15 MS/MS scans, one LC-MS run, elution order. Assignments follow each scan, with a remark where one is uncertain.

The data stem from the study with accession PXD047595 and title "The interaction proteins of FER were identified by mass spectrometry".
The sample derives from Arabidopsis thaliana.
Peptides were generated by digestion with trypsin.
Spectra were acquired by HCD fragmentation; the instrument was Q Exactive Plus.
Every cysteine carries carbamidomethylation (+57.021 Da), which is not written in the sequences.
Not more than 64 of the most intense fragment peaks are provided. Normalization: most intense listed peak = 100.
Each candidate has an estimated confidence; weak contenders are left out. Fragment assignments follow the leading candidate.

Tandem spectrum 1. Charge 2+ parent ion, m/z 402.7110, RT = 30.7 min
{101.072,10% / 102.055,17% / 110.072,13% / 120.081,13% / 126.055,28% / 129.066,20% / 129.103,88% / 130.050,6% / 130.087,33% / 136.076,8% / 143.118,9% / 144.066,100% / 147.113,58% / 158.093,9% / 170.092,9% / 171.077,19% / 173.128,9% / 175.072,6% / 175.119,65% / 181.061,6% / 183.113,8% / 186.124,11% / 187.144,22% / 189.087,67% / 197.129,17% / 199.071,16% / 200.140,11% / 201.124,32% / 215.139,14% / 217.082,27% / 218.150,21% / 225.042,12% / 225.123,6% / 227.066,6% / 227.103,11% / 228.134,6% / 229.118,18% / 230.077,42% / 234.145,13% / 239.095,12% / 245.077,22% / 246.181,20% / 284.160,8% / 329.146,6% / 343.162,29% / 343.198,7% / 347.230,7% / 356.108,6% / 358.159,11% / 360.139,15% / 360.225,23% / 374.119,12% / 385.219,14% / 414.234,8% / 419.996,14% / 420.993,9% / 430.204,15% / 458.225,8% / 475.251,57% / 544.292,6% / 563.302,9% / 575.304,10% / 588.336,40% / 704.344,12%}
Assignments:
- 147.113: y1
- 246.181: y2
- 360.225: y3
- 475.251: y4
- 588.336: y5
- 217.082: b2
- 129.103: y1-H2O
- 130.087: y1-NH3
- 343.198: y3-NH3
- 458.225: y4-NH3
- 199.071: b2-H2O
- 189.087: a2
- 329.146: int. DNV
- 343.162: int. IDN
- 358.159: int. EID
- 102.055: imm. E
Possible peptides: {"SEIDNVK": 0.90}

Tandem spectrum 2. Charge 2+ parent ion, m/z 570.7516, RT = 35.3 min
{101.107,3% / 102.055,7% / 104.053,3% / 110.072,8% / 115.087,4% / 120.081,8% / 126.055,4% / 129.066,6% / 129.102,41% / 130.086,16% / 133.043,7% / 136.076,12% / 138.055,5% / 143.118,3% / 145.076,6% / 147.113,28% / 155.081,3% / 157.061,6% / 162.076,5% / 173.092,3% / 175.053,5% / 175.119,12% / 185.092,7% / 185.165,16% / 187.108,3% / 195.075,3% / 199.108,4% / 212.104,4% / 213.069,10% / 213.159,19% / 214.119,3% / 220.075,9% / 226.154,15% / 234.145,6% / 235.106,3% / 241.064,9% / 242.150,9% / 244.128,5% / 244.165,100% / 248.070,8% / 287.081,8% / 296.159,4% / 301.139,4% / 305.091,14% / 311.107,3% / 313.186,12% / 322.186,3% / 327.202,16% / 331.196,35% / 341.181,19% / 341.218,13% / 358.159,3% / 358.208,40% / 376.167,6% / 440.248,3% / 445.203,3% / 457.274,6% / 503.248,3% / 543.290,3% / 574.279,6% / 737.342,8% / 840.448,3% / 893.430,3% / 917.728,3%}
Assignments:
- 147.113: y1
- 234.145: y2
- 331.196: y3
- 503.248: y5
- 574.279: y6
- 737.342: y7
- 893.430: y9
- 248.070: b2
- 305.091: b3
- 129.102: y1-H2O
- 130.086: y1-NH3
- 313.186: y3-H2O
- 287.081: b3-H2O
- 133.043: a1
- 220.075: a2
- 244.128: int. SGV
- 101.107: imm. K
- 136.076: imm. Y
Possible peptides: {"CSGVYAGDPSK": 0.99}

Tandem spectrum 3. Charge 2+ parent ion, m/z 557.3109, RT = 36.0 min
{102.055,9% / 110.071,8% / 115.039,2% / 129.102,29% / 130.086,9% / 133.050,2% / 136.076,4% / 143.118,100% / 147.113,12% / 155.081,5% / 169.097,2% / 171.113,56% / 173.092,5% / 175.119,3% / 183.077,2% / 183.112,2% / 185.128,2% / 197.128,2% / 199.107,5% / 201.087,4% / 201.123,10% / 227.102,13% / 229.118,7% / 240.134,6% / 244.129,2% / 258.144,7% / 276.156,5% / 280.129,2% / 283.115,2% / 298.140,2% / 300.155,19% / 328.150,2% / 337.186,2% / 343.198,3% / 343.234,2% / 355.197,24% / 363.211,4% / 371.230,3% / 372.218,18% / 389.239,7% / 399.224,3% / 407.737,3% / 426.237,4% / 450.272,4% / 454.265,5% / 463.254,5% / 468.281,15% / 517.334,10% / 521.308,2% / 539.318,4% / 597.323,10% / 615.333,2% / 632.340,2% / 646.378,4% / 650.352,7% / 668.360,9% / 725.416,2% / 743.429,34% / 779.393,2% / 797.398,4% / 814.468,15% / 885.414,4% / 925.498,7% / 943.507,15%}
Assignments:
- 147.113: y1
- 276.156: y2
- 389.239: y3
- 517.334: y4
- 646.378: y5
- 743.429: y6
- 372.218: y6(2+)
- 814.468: y7
- 407.737: y7(2+)
- 943.507: y8
- 171.113: b2
- 300.155: b3
- 129.102: y1-H2O
- 130.086: y1-NH3
- 258.144: y2-H2O
- 371.230: y3-H2O
- 725.416: y6-H2O
- 363.211: y6-H2O(2+)
- 399.224: y7-NH3(2+)
- 925.498: y8-H2O
- 463.254: y8-H2O(2+)
- 143.118: a2
- 169.097: int. AP
- 173.092: int. EA-CO
- 183.077: int. EA-H2O
- 199.107: int. PE-CO
- 201.087: int. EA
- 201.123: int. VE-CO
- 227.102: int. PE
- 229.118: int. VE
- 280.129: int. EAP-H2O
- 298.140: int. EAP
- 337.186: int. PEK-H2O
- 355.197: int. PEK
- 426.237: int. APEK
- 468.281: int. PEKI
- 597.323: int. PEKIE
- 102.055: imm. E
Possible peptides: {"AVEAPEKIEK": 0.99}

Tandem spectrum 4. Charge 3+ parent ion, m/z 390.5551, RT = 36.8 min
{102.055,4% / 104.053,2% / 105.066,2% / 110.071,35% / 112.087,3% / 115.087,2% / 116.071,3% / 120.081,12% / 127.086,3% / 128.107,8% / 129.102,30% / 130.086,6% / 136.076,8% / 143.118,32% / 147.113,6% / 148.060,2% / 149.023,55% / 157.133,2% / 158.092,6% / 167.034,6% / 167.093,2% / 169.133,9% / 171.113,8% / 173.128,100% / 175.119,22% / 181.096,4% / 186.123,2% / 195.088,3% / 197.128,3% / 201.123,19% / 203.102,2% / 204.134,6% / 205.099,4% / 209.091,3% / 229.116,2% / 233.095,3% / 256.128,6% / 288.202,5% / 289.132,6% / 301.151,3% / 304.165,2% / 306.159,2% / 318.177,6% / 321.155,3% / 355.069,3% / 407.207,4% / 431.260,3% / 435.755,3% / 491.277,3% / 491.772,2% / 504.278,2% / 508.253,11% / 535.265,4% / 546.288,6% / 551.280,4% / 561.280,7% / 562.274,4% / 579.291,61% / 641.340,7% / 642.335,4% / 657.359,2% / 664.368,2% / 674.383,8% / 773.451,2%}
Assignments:
- 147.113: y1
- 204.134: y2
- 318.177: y3
- 431.260: y4
- 546.288: y5
- 674.383: y6
- 773.451: y7
- 435.755: y8(2+)
- 171.113: b2
- 129.102: y1-H2O
- 130.086: y1-NH3
- 186.123: y2-H2O
- 301.151: y3-NH3
- 657.359: y6-NH3
- 491.277: y9-H2O(2+)
- 143.118: a2
- 102.055: imm. E
Possible peptides: {"AVEPVKDINGK": 0.99}

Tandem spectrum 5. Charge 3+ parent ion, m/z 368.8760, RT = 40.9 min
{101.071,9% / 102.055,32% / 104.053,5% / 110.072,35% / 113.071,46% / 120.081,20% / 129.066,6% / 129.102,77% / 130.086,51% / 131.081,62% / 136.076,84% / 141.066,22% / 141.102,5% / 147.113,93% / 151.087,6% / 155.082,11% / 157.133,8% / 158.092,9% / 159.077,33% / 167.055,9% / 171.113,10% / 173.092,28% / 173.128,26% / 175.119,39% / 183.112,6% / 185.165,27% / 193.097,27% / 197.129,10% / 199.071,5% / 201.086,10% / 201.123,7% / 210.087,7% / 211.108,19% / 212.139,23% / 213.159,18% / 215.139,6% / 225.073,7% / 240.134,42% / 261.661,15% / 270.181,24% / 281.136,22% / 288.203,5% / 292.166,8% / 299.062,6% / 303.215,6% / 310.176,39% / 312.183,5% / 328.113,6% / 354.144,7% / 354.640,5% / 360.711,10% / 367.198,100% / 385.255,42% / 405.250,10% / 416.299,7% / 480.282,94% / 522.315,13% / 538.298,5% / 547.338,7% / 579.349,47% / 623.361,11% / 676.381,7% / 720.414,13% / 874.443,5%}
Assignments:
- 175.119: y1
- 288.203: y2
- 385.255: y3
- 522.315: y4
- 261.661: y4(2+)
- 623.361: y5
- 312.183: y5(2+)
- 720.414: y6
- 360.711: y6(2+)
- 201.086: b2
- 158.092: y1-NH3
- 367.198: b4-H2O
- 173.092: a2
- 102.055: imm. E
- 110.072: imm. H
Possible peptides: {"AELAPTHPIR": 0.99}

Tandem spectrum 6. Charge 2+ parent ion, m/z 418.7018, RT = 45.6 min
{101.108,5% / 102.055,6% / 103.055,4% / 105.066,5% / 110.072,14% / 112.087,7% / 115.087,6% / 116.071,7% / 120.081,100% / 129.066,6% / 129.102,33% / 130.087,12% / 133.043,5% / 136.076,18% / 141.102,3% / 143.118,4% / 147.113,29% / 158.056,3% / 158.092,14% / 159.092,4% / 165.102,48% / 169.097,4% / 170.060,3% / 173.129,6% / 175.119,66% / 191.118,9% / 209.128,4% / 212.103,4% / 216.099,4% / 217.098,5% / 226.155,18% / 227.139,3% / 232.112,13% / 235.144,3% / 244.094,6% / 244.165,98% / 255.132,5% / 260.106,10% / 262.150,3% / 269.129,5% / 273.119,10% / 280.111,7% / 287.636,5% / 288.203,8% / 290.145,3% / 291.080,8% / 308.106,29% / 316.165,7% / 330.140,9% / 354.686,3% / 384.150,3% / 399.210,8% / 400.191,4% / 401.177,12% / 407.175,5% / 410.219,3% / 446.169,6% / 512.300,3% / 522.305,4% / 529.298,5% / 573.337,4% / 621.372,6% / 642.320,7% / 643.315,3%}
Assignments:
- 147.113: y1
- 244.165: y2
- 529.298: y5
- 308.106: b2
- 407.175: b3
- 129.102: y1-H2O
- 130.087: y1-NH3
- 226.155: y2-H2O
- 227.139: y2-NH3
- 280.111: a2
- 446.169: int. CVAD
- 101.108: imm. K
- 120.081: imm. F
- 133.043: imm. C(cam)
Possible peptides: {"FCVADPK": 0.90}

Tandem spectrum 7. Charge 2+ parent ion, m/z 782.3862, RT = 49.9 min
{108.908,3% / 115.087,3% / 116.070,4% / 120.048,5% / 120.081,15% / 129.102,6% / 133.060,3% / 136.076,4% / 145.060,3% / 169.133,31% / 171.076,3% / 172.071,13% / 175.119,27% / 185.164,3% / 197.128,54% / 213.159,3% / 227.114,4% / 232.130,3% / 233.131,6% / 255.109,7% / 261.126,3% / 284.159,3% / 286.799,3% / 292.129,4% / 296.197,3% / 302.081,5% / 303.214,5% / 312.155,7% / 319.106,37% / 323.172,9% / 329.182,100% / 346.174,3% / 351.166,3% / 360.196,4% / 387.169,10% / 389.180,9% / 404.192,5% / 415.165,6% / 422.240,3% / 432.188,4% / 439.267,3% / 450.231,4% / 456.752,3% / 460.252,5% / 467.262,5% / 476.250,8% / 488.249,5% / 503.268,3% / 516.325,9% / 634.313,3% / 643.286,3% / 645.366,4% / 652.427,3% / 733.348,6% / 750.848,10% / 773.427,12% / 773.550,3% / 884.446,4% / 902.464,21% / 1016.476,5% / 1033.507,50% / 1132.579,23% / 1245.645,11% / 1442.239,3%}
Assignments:
- 175.119: y1
- 303.214: y2
- 516.325: y4
- 645.366: y5
- 773.427: y6
- 902.464: y7
- 1033.507: y8
- 1132.579: y9
- 1245.645: y10
- 172.071: b2
- 319.106: b3
- 432.188: b4
- 884.446: y7-H2O
- 1016.476: y8-NH3
- 255.109: b3-CH4SO
- 302.081: b3-NH3
- 415.165: b4-NH3
- 467.262: b5-CH4SO
- 360.196: int. M[Oxidation]LV
Possible peptides: {"GNM[Oxidation]LVMEQENVKR": 0.99}

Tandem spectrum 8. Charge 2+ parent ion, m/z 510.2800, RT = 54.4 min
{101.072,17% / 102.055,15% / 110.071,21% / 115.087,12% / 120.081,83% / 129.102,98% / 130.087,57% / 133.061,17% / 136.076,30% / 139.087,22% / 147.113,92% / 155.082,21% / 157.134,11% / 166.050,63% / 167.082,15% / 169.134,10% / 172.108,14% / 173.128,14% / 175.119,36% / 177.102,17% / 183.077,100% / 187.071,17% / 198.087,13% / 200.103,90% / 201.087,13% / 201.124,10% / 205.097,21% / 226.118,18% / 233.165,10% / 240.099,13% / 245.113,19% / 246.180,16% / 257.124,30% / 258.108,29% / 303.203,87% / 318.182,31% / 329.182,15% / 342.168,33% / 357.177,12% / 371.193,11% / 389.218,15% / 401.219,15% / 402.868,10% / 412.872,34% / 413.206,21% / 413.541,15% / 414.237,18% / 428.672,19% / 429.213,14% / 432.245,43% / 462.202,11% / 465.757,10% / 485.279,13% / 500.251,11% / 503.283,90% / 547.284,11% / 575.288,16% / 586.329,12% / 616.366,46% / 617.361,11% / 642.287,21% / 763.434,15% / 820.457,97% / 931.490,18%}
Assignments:
- 147.113: y1
- 246.180: y2
- 303.203: y3
- 432.245: y4
- 503.283: y5
- 616.366: y6
- 763.434: y7
- 820.457: y8
- 200.103: b2
- 257.124: b3
- 129.102: y1-H2O
- 130.087: y1-NH3
- 414.237: y4-H2O
- 931.490: y9-NH3
- 465.757: y9-H2O(2+)
- 183.077: b2-NH3
- 240.099: b3-NH3
- 500.251: b5-NH3
- 172.108: a2
- 177.102: int. GF-CO
- 187.071: int. EG
- 201.087: int. AE
- 205.097: int. GF
- 258.108: int. AEG
- 318.182: int. GFI
- 357.177: int. AEGV
- 371.193: int. IAEG
- 389.218: int. GFIA
- 101.072: imm. Q
- 102.055: imm. E
- 120.081: imm. F
Possible peptides: {"AQGFIAEGVK": 0.99}

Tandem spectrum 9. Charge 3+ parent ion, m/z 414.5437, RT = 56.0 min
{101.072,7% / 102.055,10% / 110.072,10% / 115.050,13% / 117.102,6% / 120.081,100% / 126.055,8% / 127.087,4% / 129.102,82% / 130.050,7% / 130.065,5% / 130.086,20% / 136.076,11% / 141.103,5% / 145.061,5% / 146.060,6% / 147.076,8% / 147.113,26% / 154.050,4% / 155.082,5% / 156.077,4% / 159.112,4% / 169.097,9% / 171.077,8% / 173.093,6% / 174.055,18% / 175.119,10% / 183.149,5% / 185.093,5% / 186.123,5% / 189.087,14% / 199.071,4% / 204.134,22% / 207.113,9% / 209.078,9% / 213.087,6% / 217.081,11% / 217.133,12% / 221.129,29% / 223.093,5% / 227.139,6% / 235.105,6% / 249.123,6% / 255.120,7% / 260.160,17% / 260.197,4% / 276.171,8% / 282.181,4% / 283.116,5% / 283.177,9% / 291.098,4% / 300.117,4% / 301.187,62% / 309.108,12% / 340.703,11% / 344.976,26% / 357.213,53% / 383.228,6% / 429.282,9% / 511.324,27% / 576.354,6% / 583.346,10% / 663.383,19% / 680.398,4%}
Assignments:
- 147.113: y1
- 204.134: y2
- 301.187: y3
- 429.282: y4
- 576.354: y5
- 663.383: y6
- 115.050: b2
- 129.102: y1-H2O
- 130.086: y1-NH3
- 186.123: y2-H2O
- 283.177: y3-H2O
- 102.055: imm. E
- 120.081: imm. F
Possible peptides: {"GGSETFSFKPGK": 0.99}

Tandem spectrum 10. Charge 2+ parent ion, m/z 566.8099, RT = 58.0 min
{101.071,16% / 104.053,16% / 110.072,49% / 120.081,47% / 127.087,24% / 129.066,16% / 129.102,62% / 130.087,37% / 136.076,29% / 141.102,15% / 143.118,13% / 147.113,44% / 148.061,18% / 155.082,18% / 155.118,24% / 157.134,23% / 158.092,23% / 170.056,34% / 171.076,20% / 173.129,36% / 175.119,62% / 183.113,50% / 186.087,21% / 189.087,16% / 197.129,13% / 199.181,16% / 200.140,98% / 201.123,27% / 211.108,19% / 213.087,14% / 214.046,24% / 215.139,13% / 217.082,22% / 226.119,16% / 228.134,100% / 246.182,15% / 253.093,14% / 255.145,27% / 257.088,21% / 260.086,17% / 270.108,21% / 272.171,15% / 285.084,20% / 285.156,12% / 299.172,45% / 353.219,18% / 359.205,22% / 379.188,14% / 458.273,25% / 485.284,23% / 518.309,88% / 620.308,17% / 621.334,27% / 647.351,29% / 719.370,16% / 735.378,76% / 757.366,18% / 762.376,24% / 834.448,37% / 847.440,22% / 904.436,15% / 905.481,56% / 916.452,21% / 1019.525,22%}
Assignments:
- 175.119: y1
- 272.171: y2
- 359.205: y3
- 458.273: y4
- 621.334: y5
- 735.378: y6
- 834.448: y7
- 905.481: y8
- 1019.525: y9
- 228.134: b2
- 299.172: b3
- 158.092: y1-NH3
- 255.145: y2-NH3
- 211.108: b2-NH3
- 200.140: a2
- 285.156: int. NAV
- 136.076: imm. Y
Possible peptides: {"INAVNYVSPR": 0.99}

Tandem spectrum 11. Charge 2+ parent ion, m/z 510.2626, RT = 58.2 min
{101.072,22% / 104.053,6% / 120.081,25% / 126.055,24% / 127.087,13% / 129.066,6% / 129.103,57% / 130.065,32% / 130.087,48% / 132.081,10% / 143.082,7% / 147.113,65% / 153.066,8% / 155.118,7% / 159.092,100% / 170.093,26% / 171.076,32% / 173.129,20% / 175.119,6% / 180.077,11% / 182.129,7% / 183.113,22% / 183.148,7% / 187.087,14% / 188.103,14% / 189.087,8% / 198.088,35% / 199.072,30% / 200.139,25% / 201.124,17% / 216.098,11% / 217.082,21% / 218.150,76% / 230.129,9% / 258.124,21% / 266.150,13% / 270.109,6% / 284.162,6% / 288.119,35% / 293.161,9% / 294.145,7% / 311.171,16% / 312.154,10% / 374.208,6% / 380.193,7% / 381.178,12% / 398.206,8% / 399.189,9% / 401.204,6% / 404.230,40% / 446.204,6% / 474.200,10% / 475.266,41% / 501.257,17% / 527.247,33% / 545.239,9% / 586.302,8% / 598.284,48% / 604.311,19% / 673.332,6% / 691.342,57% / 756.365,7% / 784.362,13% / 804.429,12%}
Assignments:
- 147.113: y1
- 218.150: y2
- 404.230: y3
- 475.266: y4
- 604.311: y5
- 691.342: y6
- 804.429: y7
- 216.098: b2
- 129.103: y1-H2O
- 130.087: y1-NH3
- 200.139: y2-H2O
- 201.124: y2-NH3
- 586.302: y5-H2O
- 294.145: y5-NH3(2+)
- 673.332: y6-H2O
- 198.088: b2-H2O
- 199.072: b2-NH3
- 311.171: b3-H2O
- 312.154: b3-NH3
- 398.206: b4-H2O
- 399.189: b4-NH3
- 527.247: b5-H2O
- 598.284: b6-H2O
- 784.362: b7-H2O
- 101.072: a1
- 188.103: a2
- 501.257: precursor-H2O(2+)
- 189.087: int. SE-CO
- 217.082: int. SE
- 230.129: int. AW-CO
- 258.124: int. AW
- 270.109: int. SEA-H2O
- 288.119: int. SEA
- 401.204: int. LSEA
- 474.200: int. SEAW
- 159.092: imm. W
Possible peptides: {"QSLSEAWAK": 0.99}

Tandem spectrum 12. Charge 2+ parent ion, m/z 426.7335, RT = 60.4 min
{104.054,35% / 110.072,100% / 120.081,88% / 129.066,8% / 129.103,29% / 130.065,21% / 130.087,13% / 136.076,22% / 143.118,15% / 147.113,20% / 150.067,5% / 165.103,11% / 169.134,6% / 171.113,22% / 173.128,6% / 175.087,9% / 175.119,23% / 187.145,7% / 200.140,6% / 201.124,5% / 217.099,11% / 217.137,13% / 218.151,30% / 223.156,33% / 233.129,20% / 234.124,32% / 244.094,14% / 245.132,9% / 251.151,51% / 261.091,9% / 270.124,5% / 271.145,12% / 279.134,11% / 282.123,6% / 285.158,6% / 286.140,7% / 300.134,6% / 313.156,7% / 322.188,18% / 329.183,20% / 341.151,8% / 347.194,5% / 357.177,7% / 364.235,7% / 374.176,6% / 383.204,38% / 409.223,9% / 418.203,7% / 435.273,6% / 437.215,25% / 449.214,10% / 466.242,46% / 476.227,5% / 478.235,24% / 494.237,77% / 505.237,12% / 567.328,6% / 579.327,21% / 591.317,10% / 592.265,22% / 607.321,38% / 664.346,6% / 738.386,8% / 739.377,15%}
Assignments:
- 383.204: y4
- 567.328: y6
- 739.377: y8
- 171.113: b2
- 286.140: b3
- 357.177: b4
- 607.321: b6
- 664.346: y7-H2O
- 143.118: a2
- 329.183: a4
- 579.327: a6
- 244.094: int. GDA
- 322.188: int. ALH
- 364.235: int. LHI
- 435.273: int. ALHI
- 437.215: int. DALH
- 110.072: imm. H
Possible peptides: {"IGDALHIGG": 0.85, "something unlisted": 0.15}

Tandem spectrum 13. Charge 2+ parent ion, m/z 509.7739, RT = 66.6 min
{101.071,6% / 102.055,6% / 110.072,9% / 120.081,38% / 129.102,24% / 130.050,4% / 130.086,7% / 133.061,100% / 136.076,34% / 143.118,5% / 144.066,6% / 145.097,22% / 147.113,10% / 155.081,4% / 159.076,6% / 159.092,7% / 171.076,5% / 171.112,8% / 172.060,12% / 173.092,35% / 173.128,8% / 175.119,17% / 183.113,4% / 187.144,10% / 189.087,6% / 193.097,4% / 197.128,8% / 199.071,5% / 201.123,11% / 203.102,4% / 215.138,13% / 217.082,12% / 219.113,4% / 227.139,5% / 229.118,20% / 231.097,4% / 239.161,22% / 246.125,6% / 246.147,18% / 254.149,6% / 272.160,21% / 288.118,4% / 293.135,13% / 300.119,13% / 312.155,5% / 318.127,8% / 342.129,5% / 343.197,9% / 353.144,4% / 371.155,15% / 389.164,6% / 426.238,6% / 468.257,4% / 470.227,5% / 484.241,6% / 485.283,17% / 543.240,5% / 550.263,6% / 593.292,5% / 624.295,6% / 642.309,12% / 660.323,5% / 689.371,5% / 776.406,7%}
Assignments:
- 133.061: y1
- 246.147: y2
- 173.092: b2
- 272.160: b3
- 343.197: b4
- 660.323: b7
- 229.118: y2-NH3
- 155.081: b2-H2O
- 254.149: b3-H2O
- 426.238: b5-H2O
- 642.309: b7-H2O
- 145.097: a2
- 288.118: int. ATD
- 300.119: int. TDT-H2O
- 318.127: int. TDT
- 389.164: int. ATDT
Possible peptides: {"TAVATDTILN": 0.99}

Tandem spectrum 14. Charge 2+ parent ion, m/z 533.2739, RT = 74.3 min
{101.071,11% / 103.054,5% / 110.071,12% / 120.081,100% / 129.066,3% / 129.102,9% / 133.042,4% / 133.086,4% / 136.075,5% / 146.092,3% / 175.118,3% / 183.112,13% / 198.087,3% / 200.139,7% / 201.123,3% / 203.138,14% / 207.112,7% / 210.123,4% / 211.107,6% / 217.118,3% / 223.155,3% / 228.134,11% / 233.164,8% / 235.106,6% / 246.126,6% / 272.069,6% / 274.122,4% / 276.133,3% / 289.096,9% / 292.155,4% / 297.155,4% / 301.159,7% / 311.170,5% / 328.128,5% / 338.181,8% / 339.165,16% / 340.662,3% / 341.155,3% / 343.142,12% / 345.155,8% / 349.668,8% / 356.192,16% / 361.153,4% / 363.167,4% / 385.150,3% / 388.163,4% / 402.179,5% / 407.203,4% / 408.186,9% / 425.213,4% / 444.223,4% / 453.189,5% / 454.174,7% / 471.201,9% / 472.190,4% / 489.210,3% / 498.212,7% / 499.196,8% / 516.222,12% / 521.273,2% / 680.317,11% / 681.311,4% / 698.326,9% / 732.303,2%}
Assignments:
- 203.138: y2
- 228.134: b2
- 356.192: b3
- 516.222: b4
- 210.123: b2-H2O
- 211.107: b2-NH3
- 338.181: b3-H2O
- 339.165: b3-NH3
- 498.212: b4-H2O
- 499.196: b4-NH3
- 698.326: b6-H2O
- 101.071: a1
- 200.139: a2
- 183.112: int. IS-H2O
- 201.123: int. IS
- 207.112: int. SF-CO
- 235.106: int. SF
- 246.126: int. CI-CO
- 274.122: int. CI
- 289.096: int. QC
- 343.142: int. CIS-H2O
- 361.153: int. CIS
- 388.163: int. VQC
- 402.179: int. QCI
- 489.210: int. QCIS
- 120.081: imm. F
- 133.042: imm. C(cam)
Possible peptides: {"QVQCISFIA": 0.95}

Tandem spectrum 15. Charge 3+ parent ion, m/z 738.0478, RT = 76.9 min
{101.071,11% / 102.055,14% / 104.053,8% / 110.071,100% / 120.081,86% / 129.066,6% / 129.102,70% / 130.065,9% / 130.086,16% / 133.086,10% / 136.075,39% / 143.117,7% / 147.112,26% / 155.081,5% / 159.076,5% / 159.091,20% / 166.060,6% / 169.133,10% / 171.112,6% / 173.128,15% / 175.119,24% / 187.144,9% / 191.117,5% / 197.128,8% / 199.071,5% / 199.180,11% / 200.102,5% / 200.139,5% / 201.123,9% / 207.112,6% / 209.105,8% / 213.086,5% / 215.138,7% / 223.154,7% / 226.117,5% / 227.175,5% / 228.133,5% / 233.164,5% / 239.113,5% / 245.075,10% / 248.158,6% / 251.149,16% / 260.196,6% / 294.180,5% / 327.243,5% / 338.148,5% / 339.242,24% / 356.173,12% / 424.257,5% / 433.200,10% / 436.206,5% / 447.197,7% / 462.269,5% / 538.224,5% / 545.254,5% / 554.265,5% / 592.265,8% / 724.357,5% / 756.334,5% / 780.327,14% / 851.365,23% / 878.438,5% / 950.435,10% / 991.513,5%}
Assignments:
- 147.112: y1
- 294.180: y2
- 878.438: y7
- 756.334: b7
- 447.197: b8(2+)
- 554.265: b10(2+)
- 724.357: b13(2+)
- 129.102: y1-H2O
- 130.086: y1-NH3
- 545.254: b10-H2O(2+)
- 356.173: int. HAF
- 102.055: imm. E
- 110.071: imm. H
- 120.081: imm. F
- 136.075: imm. Y
Possible peptides: {"FGHIEGDHLTLLNVYHAFK picked at isotope +1": 0.65, "MVSEFKVNPDNVTYNTILK": 0.10, "something unlisted": 0.25}
More than one peptide fits the precursor and some of the fragments.